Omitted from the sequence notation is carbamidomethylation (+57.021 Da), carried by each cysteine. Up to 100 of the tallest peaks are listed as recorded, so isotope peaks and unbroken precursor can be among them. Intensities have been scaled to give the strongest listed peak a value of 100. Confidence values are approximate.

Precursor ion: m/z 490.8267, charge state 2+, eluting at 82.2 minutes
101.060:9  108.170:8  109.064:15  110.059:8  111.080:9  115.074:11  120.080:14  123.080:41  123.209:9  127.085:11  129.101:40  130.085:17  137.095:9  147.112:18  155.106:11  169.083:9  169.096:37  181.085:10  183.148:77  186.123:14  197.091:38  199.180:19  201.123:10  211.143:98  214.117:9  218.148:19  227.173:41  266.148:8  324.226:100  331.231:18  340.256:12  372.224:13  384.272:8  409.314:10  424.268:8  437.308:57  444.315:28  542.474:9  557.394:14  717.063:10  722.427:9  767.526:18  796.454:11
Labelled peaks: 147.11: y1, 218.15: y2, 331.23: y3, 444.32: y4, 557.39: y5, 767.53: y7, 384.27: y7^2, 214.12: b2, 129.10: y1-H2O, 130.09: y1-NH3, 201.12: y2-NH3, 197.09: b2-NH3, 186.12: a2, 324.23: internal PLL, 340.26: internal LLL, 437.31: internal PLLL
First choice: VNPLLLIAK
Reliability: very high, 99%
Mods: none; Chemical formula: C47H85N11O11; Calculated monoisotopic mass: 979.6430 Da; Error: -4.2 ppm; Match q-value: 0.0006; Precursor neutral mass: 979.639 Da; Order not shown by the fragments: V1-N2, P3-L4

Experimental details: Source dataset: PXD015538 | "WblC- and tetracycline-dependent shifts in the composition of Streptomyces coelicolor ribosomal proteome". Organism(s): Streptomyces coelicolor A3(2). Proteins were proteolysed with trypsin. Instrument = Q Exactive; fragmentation = HCD.